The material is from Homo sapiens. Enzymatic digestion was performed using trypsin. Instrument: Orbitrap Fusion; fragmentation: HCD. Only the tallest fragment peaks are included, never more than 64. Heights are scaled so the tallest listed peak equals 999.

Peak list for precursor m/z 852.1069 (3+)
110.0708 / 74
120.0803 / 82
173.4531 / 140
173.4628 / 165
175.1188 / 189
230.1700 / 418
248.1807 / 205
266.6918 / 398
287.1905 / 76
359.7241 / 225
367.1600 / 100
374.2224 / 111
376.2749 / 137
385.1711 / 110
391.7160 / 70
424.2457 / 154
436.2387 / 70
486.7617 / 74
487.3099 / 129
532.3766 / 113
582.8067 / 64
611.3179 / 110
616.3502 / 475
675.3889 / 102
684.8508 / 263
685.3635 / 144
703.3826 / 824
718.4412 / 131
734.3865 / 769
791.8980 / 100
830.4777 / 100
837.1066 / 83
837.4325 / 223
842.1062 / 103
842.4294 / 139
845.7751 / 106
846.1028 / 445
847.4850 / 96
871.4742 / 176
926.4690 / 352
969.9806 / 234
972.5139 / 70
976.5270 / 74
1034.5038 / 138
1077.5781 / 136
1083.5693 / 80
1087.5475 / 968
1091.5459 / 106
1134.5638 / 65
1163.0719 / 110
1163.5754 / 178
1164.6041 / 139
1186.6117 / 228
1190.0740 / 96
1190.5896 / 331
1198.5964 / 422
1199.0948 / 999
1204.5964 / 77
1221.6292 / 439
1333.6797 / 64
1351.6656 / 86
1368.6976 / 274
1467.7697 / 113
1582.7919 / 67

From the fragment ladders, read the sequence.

The precursor has m/z 852.1069 and charge 3+, which gives a neutral mass of 2553.299 Da.

y series read C-terminus first; origin at water plus a proton (19.018):
y1 175.1188: +156.1010 = R
y2 532.3766: +357.2578 = K(+229.16)
y ion 718.4412: +186.0646 = a gap (could be W, or A + D, or E + G, in either order)
y ion 847.4850: +129.0438 = E
y ion 976.5270: +129.0420 = E
y ion 1077.5781: +101.0511 = T
y ion 1164.6041: +87.0260 = S
y ion 1221.6292: +57.0251 = G
y ion 1368.6976: +147.0684 = F
y ion 1467.7697: +99.0721 = V
y ion 1582.7919: +115.0222 = D
Step from the final y ion to the whole peptide (MH+): 971.51 = residues left unassigned

Stepping through the b ions from the N-terminus, beginning from a proton (1.007):
b1 287.1905: +286.1832 = G with the terminal +229.16
b2 374.2224: +87.0319 = S
b3 487.3099: +113.0875 = L/I
b4 616.3502: +129.0403 = E
b5 703.3826: +87.0324 = S
b7 871.4742: +168.0916 = a gap (could be A + P, in either order)
b8 972.5139: +101.0397 = T
b9 1087.5475: +115.0336 = D
b10 1186.6117: +99.0642 = V
b11 1333.6797: +147.0680 = F

Combined: (+229.16)-GSLES<168.0916>TDVFGSTEE<186.0646>K(+229.16)R. These steps give only the mass of each gap. I and L are not distinguished.

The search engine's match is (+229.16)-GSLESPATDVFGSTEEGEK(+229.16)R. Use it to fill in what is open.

The gap of 168.0916 is PA, calculated 168.090.
The gap of 186.0646 is GE, calculated 186.064.
Its calculated mass is 2553.296 Da, and the precursor gives 2553.299.

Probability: 0.99
Ion assignments: 120.0803 F immonium; 175.1188 y1; 230.1700 tag ion; 266.6918 y2 2+; 287.1905 b1; 359.7241 y4 2+; 374.2224 b2; 385.1711 internal-ESPA; 424.2457 y5 2+; 487.3099 b3; 532.3766 y2; 582.8067 y8 2+; 611.3179 y9 2+; 616.3502 b4; 675.3889 a5; 684.8508 y10 2+; 703.3826 b5; 718.4412 y4; 734.3865 y11 2+; 791.8980 y12 2+; 842.4294 y13 2+; 846.1028 precursor-H2O 3+; 847.4850 y5; 871.4742 b7; 926.4690 y15 2+; 969.9806 y16 2+; 972.5139 b8; 976.5270 y6; 1034.5038 y17 2+; 1077.5781 y7; 1087.5475 b9; 1134.5638 y19 2+; 1164.6041 y8; 1186.6117 b10; 1190.5896 b19 2+; 1204.5964 y9-NH3; 1221.6292 y9; 1333.6797 b11; 1351.6656 y10-NH3; 1368.6976 y10; 1467.7697 y11; 1582.7919 y12